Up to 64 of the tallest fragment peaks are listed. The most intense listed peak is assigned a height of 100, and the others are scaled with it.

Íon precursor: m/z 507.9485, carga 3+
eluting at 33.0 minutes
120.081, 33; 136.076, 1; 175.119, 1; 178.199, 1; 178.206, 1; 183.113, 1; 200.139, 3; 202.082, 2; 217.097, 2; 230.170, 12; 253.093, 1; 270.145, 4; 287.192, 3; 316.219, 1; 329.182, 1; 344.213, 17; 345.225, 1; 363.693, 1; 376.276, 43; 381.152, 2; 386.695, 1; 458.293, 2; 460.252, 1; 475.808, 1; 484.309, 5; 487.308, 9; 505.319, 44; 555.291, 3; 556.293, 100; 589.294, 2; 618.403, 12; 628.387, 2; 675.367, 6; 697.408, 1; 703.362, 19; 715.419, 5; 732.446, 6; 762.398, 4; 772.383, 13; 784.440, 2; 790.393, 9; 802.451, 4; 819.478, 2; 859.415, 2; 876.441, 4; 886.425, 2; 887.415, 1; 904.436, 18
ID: (tmt)-GGPDFSNLEK(tmt), 99%
PTMs: a TMT 6/10/11-plex tag on the N-terminus and a TMT 6/10/11-plex tag on K10; Chemical formula: C62[13C]8H110N14[15N]2O21; Calculated monoisotopic mass: 1520.8241 Da; Precursor mass error: -0.3 ppm; Cleavages seen: 8 of 9; From protein: NudC domain-containing protein 2 (Nudcd2, Q9CQ48); Species: Mus musculus; Observed mass: 1520.824 Da; Order taken from the database: P3-D4
Annotation: 376.276 -> y1, 505.319 -> y2, 618.403 -> y3, 732.446 -> y4, 819.478 -> y5, 287.192 -> b1, 344.213 -> b2, 556.293 -> b4, 703.362 -> b5, 790.393 -> b6, 904.436 -> b7, 487.308 -> y2-H2O, 715.419 -> y4-NH3, 802.451 -> y5-NH3, 772.383 -> b6-H2O, 886.425 -> b7-H2O, 887.415 -> b7-NH3, 316.219 -> a2, 675.367 -> a5, 762.398 -> a6, 876.441 -> a7, 202.082 -> int SN, 120.081 -> imm(F), 230.170 -> cleaved tag

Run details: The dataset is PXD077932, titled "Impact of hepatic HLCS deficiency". This one is from Mus musculus. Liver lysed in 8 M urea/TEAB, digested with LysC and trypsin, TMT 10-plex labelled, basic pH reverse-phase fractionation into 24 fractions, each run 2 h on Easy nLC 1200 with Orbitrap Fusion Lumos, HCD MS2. The proteins underwent trypsin digestion. The measurements used Orbitrap Fusion Lumos as the mass spectrometer and HCD for fragmentation.